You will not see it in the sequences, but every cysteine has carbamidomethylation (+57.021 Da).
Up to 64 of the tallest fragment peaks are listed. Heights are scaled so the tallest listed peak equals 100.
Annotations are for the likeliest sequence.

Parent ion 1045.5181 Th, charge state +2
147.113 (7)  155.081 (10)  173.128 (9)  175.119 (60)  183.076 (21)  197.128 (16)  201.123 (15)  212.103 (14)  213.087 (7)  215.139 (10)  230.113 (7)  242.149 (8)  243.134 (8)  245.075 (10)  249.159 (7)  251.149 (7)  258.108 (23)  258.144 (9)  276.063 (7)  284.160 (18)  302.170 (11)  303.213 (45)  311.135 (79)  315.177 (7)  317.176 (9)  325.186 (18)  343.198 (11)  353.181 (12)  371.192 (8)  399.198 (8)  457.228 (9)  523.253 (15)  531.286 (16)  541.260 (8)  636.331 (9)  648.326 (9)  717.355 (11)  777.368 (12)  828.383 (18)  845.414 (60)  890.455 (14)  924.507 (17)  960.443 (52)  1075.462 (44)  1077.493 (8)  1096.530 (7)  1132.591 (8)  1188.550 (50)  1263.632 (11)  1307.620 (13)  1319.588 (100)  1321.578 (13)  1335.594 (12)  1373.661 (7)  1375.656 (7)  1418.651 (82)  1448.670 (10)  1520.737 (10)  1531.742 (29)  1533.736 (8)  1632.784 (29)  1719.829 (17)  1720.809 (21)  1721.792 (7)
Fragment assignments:
m/z 175.119: y1 +R
m/z 531.286: y4 +QLD
m/z 717.355: y6 +GE
m/z 845.414: y7 +Q
m/z 960.443: y8 +D
m/z 1075.462: y9 +D
m/z 1188.550: y10 +L
m/z 1319.588: y11 +M
m/z 1418.651: y12 +V
m/z 1531.742: y13 +L
m/z 1632.784: y14 +T
m/z 1719.829: y15 +S
m/z 258.108: b3 +EAG
m/z 371.192: b4 +I
m/z 1373.661: b13
m/z 828.383: y7-NH3
m/z 183.076: b2-H2O
m/z 353.181: b4-H2O
m/z 541.260: b6-H2O
m/z 230.113: a3
m/z 343.198: a4
m/z 173.128: int. IS-CO
m/z 197.128: int. TL-H2O
m/z 201.123: int. IS
m/z 215.139: int. TL
m/z 242.149: int. QL
m/z 258.144: int. GIS
m/z 284.160: int. IST-H2O
m/z 302.170: int. IST
Candidate peptides:
* EAGISTLVMLDDQGEQLDR, probability 90%
Elemental formula: C86H144N24O34S; Calculated monoisotopic mass: 2088.9997 Da; Precursor mass error: +10.5 ppm; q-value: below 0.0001; Stretches of unproven order: E1-G3, G14-E15, Q16-D18

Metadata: The sample material stems from Schistosoma mansoni. The sample: material: male head; time: adult, 45 days after mouse infection; sex: male. Proteolytic enzyme: trypsin.